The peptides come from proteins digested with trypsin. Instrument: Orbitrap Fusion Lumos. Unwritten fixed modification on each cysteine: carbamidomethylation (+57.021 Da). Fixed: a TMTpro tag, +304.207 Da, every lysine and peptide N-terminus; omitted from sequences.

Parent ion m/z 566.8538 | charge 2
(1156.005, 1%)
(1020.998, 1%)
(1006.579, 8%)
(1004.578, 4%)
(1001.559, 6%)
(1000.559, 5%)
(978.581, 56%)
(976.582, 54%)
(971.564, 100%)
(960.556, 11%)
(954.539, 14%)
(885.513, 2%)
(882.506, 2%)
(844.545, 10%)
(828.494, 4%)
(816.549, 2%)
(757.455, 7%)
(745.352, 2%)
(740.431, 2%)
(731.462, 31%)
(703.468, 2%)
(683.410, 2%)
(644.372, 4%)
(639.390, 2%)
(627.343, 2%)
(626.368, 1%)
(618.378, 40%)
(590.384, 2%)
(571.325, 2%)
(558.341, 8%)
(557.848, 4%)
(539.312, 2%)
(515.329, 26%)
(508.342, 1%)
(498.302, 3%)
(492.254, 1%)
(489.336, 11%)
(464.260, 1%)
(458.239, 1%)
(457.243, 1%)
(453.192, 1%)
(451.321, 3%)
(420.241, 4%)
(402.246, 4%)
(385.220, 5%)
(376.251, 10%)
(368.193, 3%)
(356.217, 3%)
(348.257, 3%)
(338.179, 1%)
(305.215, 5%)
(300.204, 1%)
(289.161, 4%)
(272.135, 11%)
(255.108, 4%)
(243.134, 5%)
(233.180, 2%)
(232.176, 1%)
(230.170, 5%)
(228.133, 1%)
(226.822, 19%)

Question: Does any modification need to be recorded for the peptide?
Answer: The answer is no.

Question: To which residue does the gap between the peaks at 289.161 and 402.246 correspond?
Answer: A difference of 113.085 is observed; it matches leucine or isoleucine (L/I), residue mass 113.084.

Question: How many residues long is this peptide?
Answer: 7 residues in total.

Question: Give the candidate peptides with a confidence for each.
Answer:
#1 ALELLNR - 99%

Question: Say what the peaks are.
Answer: 272.135 y2-NH3, 289.161 y2, 305.215 tag ion, 348.257 a1, 356.217 internal LEL, 376.251 b1, 385.220 y3-NH3, 402.246 y3, 489.336 b2, 498.302 y4-NH3, 515.329 y4, 557.848 p-H2O 2+, 558.341 p-NH3 2+, 590.384 a3, 618.378 b3, 627.343 y5-NH3, 644.372 y5, 703.468 a4, 731.462 b4, 740.431 y6-NH3, 757.455 y6, 816.549 a5, 844.545 b5

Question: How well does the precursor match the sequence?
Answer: Theory gives m/z 566.8541; the error is then -0.5 ppm.